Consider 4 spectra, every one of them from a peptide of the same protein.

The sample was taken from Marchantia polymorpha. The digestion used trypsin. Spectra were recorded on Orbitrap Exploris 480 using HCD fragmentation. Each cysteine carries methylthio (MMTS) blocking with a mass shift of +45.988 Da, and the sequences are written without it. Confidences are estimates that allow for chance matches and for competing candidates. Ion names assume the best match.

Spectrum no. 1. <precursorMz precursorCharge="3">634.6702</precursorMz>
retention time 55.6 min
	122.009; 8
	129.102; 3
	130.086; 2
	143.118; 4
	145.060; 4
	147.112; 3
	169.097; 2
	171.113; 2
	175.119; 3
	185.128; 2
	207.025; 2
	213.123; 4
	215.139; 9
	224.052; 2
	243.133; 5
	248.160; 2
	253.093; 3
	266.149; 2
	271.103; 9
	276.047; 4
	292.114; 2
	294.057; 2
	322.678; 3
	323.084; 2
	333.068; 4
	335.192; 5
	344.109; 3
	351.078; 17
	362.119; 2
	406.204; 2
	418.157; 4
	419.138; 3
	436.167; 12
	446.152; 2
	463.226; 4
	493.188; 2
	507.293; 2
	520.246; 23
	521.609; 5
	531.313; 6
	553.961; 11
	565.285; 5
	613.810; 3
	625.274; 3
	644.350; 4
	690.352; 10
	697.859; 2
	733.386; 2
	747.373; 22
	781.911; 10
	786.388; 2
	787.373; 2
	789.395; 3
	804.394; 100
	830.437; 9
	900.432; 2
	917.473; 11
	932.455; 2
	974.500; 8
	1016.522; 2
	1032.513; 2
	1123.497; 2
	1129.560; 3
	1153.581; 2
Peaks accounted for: 147.112 y1+, 248.160 y2+, 335.192 y3+, 531.313 y5+, 789.395 y7+, 1016.522 y9+, 1153.581 y10+, 697.859 y12++, 733.386 y13++, 781.911 y14++, 521.609 y14+++, 830.437 y15++, 553.961 y15+++, 243.133 b2+, 129.102 y1-H2O+, 130.086 y1-NH3+, 900.432 y8-NH3+, 215.139 a2+
Call: IEPPAIQHVQEEPVSTK
Posterior probability: 99%
Likely interfering peptide: GSCGIGGGIGGGSSR/2 at m/z 634.28, with 145.060 b2+, 175.119 y1+, 294.057 b3+, 351.078 b4+, 406.204 y4+, 463.226 y5+, 520.246 y6+, 690.352 y8+, 747.373 y9+, 804.394 y10+, 917.473 y11+, 974.500 y12+, 1123.497 y13+

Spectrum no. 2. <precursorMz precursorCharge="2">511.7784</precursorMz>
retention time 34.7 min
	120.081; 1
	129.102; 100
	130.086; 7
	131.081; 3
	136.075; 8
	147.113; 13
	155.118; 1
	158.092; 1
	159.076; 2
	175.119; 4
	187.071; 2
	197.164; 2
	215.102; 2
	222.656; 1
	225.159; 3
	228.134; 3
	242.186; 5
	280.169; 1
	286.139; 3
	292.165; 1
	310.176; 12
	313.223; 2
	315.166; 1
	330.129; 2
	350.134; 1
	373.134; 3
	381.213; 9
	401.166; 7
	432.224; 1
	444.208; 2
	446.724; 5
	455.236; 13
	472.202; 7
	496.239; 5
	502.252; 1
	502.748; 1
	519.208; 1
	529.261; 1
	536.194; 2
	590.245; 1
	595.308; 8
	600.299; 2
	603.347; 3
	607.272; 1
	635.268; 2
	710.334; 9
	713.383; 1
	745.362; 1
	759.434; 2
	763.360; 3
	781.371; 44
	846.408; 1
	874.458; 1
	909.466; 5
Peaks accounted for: 147.113 y1+, 310.176 y2+, 381.213 y3+, 496.239 y4+, 595.308 y5+, 710.334 y6+, 781.371 y7+, 909.466 y8+, 455.236 y8++, 242.186 b2+, 313.223 b3+, 713.383 b7+, 129.102 y1-H2O+, 130.086 y1-NH3+, 292.165 y2-H2O+, 763.360 y7-H2O+, 446.724 y8-NH3++, 225.159 b2-NH3+, 159.076 internal AD-CO, 187.071 internal AD, 215.102 internal DV, 286.139 internal ADV, 315.166 internal KAD, 330.129 internal DVD, 350.134 internal DAY, 401.166 internal ADVD, 136.075 imm. Y
Call: LKADVDAYK
Posterior probability: 99%

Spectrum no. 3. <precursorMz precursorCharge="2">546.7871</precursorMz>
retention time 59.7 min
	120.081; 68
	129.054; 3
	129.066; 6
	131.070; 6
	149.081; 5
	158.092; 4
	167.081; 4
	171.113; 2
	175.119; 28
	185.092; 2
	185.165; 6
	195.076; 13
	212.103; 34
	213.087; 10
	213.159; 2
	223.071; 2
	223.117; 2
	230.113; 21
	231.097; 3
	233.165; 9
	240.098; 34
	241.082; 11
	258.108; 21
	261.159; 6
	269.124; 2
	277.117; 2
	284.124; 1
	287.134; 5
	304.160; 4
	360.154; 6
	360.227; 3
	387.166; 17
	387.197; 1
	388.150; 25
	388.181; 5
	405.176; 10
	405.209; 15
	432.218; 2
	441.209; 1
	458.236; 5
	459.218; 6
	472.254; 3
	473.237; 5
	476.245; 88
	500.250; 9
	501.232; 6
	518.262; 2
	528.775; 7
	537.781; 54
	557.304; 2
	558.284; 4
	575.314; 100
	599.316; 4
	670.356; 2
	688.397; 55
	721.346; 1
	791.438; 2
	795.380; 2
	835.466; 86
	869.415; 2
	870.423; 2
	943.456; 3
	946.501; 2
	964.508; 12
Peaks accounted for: 175.119 y1+, 304.160 y2+, 405.209 y3+, 476.245 y4+, 575.314 y5+, 688.397 y6+, 835.466 y7+, 964.508 y8+, 258.108 b2+, 405.176 b3+, 518.262 b4+, 158.092 y1-NH3+, 287.134 y2-NH3+, 387.197 y3-H2O+, 388.181 y3-NH3+, 458.236 y4-H2O+, 459.218 y4-NH3+, 557.304 y5-H2O+, 558.284 y5-NH3+, 946.501 y8-H2O+, 240.098 b2-H2O+, 241.082 b2-NH3+, 387.166 b3-H2O+, 388.150 b3-NH3+, 500.250 b4-H2O+, 501.232 b4-NH3+, 599.316 b5-H2O+, 670.356 b6-H2O+, 230.113 a2+, 537.781 precursor-H2O++, 171.113 internal VA, 185.165 internal LV-CO, 213.087 internal TE-H2O, 213.159 internal LV, 231.097 internal TE, 233.165 internal FL-CO, 261.159 internal FL, 277.117 internal EF, 360.227 internal FLV, 120.081 imm. F
Call: QEFLVATER
Posterior probability: 99%

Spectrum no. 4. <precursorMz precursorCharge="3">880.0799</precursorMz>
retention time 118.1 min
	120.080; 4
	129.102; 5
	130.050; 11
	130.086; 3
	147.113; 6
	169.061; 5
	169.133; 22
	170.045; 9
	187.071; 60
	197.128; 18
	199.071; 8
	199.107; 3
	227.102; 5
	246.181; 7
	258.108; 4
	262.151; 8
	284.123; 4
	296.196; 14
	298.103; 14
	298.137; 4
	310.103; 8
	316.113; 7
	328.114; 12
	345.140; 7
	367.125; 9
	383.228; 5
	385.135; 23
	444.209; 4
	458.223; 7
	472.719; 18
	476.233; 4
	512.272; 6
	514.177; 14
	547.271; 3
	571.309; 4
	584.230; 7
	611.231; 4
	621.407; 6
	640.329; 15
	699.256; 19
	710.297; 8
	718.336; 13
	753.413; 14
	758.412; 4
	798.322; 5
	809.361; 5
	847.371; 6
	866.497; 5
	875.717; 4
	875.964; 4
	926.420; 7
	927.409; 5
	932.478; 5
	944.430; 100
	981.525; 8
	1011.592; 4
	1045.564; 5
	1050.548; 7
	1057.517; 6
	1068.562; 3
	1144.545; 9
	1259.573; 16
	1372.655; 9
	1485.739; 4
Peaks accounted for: 147.113 y1+, 246.181 y2+, 476.233 y4+, 547.271 y5+, 718.336 y7+, 847.371 y8+, 944.430 y9+, 472.719 y9++, 1057.517 y10+, 1144.545 y11+, 1259.573 y12+, 1372.655 y13+, 1485.739 y14+, 199.071 b2+, 328.114 b3+, 385.135 b4+, 514.177 b5+, 611.231 b6+, 710.297 b7+, 809.361 b8+, 129.102 y1-H2O+, 130.086 y1-NH3+, 458.223 y4-H2O+, 926.420 y9-H2O+, 927.409 y9-NH3+, 310.103 b3-H2O+, 367.125 b4-H2O+, 169.061 internal EG-H2O, 169.133 internal PV-CO, 187.071 internal EG, 197.128 internal PV, 199.107 internal EP-CO, 227.102 internal EP, 258.108 internal EQ, 284.123 internal GEP, 296.196 internal PVV, 298.103 internal EGE-H2O, 316.113 internal EGE, 345.140 internal SEQ, 383.228 internal PVVS, 444.209 internal VSEQ, 512.272 internal PVVSE, 584.230 internal PEGNAD, 640.329 internal PVVSEQ
Call: (pyro)-QSEGEPVVSEQLLDSLPEGNADDVK
Posterior probability: 99%

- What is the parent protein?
  TATA element modulatory factor 1 TATA binding domain-containing protein (AXG93_3017s1040, A0A176WHG9).

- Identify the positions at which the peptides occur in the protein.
  IEPPAIQHVQEEPVSTK (106-122), QSEGEPVVSEQLLDSLPEGNADDVK (167-191), LKADVDAYK (352-360), QEFLVATER (669-677).

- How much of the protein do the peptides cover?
  Together they cover 60 out of 938 residues (6%).